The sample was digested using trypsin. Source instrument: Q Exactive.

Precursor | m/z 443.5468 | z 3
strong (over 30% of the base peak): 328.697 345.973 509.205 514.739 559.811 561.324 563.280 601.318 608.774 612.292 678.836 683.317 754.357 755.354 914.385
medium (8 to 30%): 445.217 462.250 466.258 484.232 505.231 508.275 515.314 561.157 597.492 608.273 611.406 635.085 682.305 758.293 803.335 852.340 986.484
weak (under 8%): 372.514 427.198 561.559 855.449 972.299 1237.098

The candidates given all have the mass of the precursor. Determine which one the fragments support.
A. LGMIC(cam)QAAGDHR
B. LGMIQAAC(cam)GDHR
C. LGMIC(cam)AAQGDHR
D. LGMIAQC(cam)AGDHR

C
Match counts for b and y ions: 5 for A, 4 for B, 7 for C and 4 for D.

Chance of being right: 99%
Identified fragments: {"427.198": "y3", "484.232": "y4", "505.231": "y9-H2O 2+", "608.273": "y11 2+", "612.292": "y5", "683.317": "y6", "754.357": "y7", "914.385": "y8"}